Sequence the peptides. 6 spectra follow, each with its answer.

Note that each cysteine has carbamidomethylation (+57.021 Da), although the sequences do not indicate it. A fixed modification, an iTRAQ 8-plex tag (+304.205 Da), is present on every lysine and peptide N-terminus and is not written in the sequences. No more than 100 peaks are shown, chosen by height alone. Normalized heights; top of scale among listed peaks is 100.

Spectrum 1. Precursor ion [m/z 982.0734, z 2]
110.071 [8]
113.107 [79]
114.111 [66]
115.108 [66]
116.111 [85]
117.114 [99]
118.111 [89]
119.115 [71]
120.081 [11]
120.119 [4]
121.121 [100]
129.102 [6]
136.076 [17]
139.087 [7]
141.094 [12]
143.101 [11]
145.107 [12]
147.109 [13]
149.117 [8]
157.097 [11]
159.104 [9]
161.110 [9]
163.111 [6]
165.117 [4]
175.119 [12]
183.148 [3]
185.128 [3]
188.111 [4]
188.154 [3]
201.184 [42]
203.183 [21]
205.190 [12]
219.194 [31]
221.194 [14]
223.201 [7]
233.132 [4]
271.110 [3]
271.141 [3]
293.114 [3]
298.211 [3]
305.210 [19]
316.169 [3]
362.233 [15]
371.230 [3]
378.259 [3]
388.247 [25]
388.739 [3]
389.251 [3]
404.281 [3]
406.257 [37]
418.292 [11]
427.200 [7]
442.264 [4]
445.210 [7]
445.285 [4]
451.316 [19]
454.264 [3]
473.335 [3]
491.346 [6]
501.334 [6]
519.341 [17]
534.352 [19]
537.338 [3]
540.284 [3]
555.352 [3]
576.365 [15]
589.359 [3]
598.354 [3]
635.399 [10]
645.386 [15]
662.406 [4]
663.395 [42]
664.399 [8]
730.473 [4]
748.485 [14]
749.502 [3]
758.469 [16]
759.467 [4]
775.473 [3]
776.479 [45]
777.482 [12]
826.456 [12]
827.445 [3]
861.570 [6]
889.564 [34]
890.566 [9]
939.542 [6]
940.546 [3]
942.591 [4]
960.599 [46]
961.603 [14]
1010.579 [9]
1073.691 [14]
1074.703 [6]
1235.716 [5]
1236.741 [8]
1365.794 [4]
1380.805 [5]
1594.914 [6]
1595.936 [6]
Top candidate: TLGSLIAIYEM(+15.99)K (99%)
Residues the ladder does not order: none
Fragment assignments:
113.107,reporter ion
114.111,reporter ion
115.108,reporter ion
116.111,reporter ion
117.114,reporter ion
118.111,reporter ion
119.115,reporter ion
120.119,reporter ion
121.121,reporter ion
136.076,immonium Y
298.211,int LIA
305.210,whole tag
371.230,int LGSL
378.259,a1
406.257,b1
451.316,y1
491.346,a2
501.334,b2-18
519.341,b2
534.352,y2-64
576.365,b3
598.354,y2
635.399,a4
645.386,b4-18
663.395,b4
664.399,b4 M+1
748.485,a5
758.469,b5-18
759.467,b5-18 M+1
776.479,b5
777.482,b5 M+1
826.456,y4-64
861.570,a6
889.564,b6
890.566,b6 M+1
939.542,y5-64
940.546,y5-64 M+1
942.591,b7-18
960.599,b7
961.603,b7 M+1
1010.579,y6-64
1073.691,b8
1074.703,b8 M+1
1236.741,b9
1365.794,b10
1380.805,y10-64

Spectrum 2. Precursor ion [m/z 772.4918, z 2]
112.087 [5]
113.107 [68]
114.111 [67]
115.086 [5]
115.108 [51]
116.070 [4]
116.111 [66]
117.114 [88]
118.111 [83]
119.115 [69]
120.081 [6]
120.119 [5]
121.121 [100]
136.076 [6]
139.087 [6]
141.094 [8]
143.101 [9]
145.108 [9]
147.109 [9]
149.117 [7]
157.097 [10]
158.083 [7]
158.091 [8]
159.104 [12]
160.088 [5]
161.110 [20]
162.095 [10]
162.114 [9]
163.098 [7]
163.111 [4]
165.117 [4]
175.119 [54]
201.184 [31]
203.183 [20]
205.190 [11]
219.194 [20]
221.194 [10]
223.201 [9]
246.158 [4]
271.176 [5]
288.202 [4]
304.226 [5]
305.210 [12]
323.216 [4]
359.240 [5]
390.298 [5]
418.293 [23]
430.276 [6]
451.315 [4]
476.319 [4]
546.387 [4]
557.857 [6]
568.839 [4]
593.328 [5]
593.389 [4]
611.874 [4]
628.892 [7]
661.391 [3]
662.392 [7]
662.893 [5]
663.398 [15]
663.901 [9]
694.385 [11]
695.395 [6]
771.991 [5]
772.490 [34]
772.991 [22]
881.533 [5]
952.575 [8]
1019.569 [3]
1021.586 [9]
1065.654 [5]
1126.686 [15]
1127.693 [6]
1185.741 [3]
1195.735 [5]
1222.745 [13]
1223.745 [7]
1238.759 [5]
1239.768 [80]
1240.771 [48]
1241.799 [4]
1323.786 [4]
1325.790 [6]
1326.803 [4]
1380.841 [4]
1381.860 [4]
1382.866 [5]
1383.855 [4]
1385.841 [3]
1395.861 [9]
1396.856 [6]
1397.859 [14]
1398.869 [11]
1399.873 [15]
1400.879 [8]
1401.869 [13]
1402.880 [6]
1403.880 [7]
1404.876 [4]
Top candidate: LKTYAALR (99%)
Residues the ladder does not order: T3-Y4
Fragment assignments:
112.087,immonium R-17
113.107,reporter ion
114.111,reporter ion
115.108,reporter ion
116.111,reporter ion
117.114,reporter ion
118.111,reporter ion
119.115,reporter ion
120.119,reporter ion
121.121,reporter ion
136.076,immonium Y
158.091,y1-17
175.119,y1
271.176,y2-17
288.202,y2
305.210,whole tag
359.240,y3
390.298,a1
418.293,b1
430.276,y4
557.857,b4(2+)
628.892,b6(2+)
694.385,y6
772.490,precursor(2+)
772.991,precursor(2+) M+1
1126.686,y7
1127.693,y7 M+1
1185.741,b5
1238.759,b6-18

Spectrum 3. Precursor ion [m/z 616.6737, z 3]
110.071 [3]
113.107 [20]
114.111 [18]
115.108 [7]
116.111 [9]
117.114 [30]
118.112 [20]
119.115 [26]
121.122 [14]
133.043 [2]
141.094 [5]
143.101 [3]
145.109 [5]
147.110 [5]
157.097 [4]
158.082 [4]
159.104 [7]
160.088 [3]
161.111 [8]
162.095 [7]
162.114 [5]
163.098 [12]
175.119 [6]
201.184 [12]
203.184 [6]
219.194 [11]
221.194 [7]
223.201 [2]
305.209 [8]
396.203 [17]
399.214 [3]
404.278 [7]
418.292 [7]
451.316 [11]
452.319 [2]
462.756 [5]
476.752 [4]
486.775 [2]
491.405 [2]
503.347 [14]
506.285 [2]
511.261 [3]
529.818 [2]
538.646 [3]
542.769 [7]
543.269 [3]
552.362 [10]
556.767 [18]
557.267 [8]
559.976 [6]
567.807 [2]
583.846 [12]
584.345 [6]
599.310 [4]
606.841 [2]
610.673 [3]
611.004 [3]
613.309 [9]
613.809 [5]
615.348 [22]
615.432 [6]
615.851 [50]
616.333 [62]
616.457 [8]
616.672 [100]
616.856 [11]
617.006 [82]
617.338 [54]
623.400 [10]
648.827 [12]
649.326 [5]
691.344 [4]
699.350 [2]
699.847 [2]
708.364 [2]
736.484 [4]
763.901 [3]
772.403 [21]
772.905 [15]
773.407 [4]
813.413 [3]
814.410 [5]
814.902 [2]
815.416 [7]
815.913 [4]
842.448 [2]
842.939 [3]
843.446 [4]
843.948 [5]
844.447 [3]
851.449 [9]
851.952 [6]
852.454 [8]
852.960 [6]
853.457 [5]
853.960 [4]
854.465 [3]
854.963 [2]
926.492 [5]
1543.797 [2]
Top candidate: SRCPFCLATK (99%)
Residues the ladder does not order: S1-C3, P4-F5
Fragment assignments:
113.107,reporter ion
114.111,reporter ion
115.108,reporter ion
116.111,reporter ion
117.114,reporter ion
118.112,reporter ion
119.115,reporter ion
121.122,reporter ion
133.043,immonium C(cam)
451.316,y1
452.319,y1 M+1
476.752,b5(2+)
552.362,y2
556.767,b6(2+)
557.267,b6(2+) M+1
610.673,precursor-18(3+)
611.004,precursor-18(3+) M+1
613.309,b7(2+)
613.809,b7(2+) M+1
616.672,precursor(3+)
617.006,precursor(3+) M+1
617.338,precursor(3+) M+2
623.400,y3
648.827,b8(2+)
649.326,b8(2+) M+1
691.344,b3-17
699.350,b9(2+)
699.847,b9(2+) M+1
708.364,b3
736.484,y4

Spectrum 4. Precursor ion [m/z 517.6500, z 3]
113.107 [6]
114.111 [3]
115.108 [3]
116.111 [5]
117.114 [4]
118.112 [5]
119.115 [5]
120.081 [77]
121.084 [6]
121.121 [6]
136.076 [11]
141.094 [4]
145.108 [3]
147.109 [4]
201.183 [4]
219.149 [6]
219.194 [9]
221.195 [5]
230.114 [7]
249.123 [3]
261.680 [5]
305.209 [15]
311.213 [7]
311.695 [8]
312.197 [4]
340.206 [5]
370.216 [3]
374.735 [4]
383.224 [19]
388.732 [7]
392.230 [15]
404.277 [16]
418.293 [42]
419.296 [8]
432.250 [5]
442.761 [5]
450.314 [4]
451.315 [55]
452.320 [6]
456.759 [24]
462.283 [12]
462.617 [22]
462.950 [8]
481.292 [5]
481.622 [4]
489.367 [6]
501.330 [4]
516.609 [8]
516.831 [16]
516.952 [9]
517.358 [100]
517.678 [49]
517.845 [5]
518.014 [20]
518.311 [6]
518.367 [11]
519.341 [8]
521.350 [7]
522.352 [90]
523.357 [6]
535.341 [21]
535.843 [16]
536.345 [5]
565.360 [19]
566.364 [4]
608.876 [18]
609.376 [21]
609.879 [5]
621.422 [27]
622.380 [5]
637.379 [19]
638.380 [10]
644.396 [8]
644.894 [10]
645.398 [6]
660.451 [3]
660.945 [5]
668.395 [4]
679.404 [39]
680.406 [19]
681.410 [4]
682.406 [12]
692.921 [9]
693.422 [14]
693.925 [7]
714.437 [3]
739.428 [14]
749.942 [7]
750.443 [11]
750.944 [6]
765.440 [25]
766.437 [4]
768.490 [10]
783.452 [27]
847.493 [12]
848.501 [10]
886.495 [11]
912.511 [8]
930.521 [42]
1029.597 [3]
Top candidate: LTYTFVAK (99%)
Residues the ladder does not order: none
Fragment assignments:
113.107,reporter ion
114.111,reporter ion
115.108,reporter ion
116.111,reporter ion
117.114,reporter ion
118.112,reporter ion
119.115,reporter ion
121.121,reporter ion
136.076,immonium Y
261.680,y2(2+)
305.209,whole tag
311.213,y3(2+)
418.293,b1
419.296,b1 M+1
451.315,y1
452.320,y1 M+1
501.330,b2-18
519.341,b2
522.352,y2
523.357,y2 M+1
621.422,y3
682.406,b3
765.440,b4-18
766.437,b4-18 M+1
768.490,y4
783.452,b4
912.511,b5-18
930.521,b5
1029.597,b6

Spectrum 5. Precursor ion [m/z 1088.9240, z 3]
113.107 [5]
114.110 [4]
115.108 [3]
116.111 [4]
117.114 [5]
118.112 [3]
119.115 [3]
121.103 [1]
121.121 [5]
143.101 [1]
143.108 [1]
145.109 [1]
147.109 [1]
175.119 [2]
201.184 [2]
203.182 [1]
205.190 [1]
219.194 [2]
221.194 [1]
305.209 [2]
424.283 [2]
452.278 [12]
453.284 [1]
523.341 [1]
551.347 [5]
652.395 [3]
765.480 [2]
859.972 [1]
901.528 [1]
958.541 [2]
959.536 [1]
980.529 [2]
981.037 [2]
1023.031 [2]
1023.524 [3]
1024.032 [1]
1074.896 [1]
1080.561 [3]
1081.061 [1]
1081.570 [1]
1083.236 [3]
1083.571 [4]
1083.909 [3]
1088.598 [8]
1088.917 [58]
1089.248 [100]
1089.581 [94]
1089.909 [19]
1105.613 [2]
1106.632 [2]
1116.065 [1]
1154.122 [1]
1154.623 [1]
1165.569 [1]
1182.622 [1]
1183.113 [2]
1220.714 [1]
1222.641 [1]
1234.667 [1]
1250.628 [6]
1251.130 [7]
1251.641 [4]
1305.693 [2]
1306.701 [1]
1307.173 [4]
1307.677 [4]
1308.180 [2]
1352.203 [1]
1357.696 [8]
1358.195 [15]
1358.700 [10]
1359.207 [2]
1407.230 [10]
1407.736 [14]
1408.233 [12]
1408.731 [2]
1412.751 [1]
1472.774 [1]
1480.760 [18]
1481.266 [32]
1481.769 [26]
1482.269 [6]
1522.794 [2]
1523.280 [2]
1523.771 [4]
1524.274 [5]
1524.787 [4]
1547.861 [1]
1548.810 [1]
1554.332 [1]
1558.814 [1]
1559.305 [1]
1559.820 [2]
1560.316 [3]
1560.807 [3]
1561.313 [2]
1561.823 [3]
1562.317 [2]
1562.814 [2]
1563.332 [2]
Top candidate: FVTIGNVANPRDELEAEFGPIGAQIFR (90%)
Residues the ladder does not order: G5-A8, P10-E15, P20-F26
Fragment assignments:
113.107,reporter ion
114.110,reporter ion
115.108,reporter ion
116.111,reporter ion
117.114,reporter ion
118.112,reporter ion
119.115,reporter ion
121.103,reporter ion
121.121,reporter ion
175.119,y1
424.283,a1
452.278,b1
453.284,b1 M+1
551.347,b2
652.395,b3
765.480,b4
901.528,y8
958.541,y9
959.536,y9 M+1
980.529,b15(2+)
981.037,b15(2+) M+1
1023.031,y18(2+)
1023.524,y18(2+) M+1
1024.032,y18(2+) M+2
1080.561,b17(2+)
1081.061,b17(2+) M+1
1081.570,b17(2+) M+2
1083.236,precursor-17(3+)
1083.571,precursor-17(3+) M+1
1083.909,precursor-17(3+) M+2
1088.917,precursor(3+)
1089.248,precursor(3+) M+1
1089.581,precursor(3+) M+2
1089.909,precursor(3+) M+3
1105.613,y10
1106.632,b8
1154.122,b18(2+)
1154.623,b18(2+) M+1
1182.622,b19(2+)
1220.714,b9
1222.641,b20-17(2+)
1234.667,y11
1250.628,y23(2+)
1251.130,y23(2+) M+1
1251.641,y23(2+) M+2
1305.693,y12
1306.701,y12 M+1
1307.173,y24(2+)
1307.677,y24(2+) M+1
1308.180,y24(2+) M+2
1357.696,y25(2+)
1358.195,y25(2+) M+1
1358.700,y25(2+) M+2
1359.207,y25(2+) M+3
1407.230,y26(2+)
1407.736,y26(2+) M+1
1408.233,y26(2+) M+2
1408.731,y26(2+) M+3

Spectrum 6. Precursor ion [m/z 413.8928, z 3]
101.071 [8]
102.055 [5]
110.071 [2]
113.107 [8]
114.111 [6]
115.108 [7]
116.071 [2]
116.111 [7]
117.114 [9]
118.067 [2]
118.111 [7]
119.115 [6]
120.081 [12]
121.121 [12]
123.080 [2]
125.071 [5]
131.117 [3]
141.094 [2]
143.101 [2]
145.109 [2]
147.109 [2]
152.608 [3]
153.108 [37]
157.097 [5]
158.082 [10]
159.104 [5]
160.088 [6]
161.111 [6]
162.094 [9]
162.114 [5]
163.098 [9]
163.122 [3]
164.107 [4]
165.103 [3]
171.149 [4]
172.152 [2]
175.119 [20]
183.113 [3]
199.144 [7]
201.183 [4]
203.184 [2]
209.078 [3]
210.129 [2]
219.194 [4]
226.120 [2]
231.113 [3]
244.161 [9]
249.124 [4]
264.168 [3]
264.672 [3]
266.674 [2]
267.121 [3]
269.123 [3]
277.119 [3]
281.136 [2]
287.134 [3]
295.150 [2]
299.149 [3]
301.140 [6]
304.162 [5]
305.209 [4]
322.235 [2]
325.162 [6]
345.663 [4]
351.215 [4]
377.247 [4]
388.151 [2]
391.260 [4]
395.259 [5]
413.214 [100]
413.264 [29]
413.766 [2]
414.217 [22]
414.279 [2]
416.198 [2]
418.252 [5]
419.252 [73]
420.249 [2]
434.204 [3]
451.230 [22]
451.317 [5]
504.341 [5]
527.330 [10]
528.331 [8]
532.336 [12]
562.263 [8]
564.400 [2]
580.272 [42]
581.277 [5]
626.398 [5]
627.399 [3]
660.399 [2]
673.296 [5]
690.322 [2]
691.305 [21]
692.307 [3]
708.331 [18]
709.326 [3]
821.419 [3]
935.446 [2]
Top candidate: NLQEFER (99%)
Residues the ladder does not order: none
Fragment assignments:
101.071,immonium Q
102.055,immonium E
113.107,reporter ion
114.111,reporter ion
115.108,reporter ion
116.111,reporter ion
117.114,reporter ion
118.111,reporter ion
119.115,reporter ion
121.121,reporter ion
175.119,y1
226.120,y3(2+)
249.124,int EF-28
277.119,int EF
287.134,y2-17
304.162,y2
345.663,y5-18(2+)
391.260,a1
419.252,b1
434.204,y3-17
451.230,y3
504.341,a2
532.336,b2
562.263,y4-18
580.272,y4
581.277,y4 M+1
660.399,b3
690.322,y5-18
691.305,y5-17
692.307,y5-17 M+1
708.331,y5
821.419,y6

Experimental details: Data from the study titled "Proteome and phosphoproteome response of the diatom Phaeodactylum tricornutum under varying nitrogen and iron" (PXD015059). The specimen is from Phaeodactylum tricornutum. The diatom Phaeodactylum tricornutum was grown under varying iron levels over a diel cycle, or under short-term nitrogen changes with different nitrogen sources. The proteome and phosphoproteome were profiled with iTRAQ labelling to find phosphorylation changes tied to nutrient status. enzyme=trypsin. The instrument was LTQ Orbitrap Velos.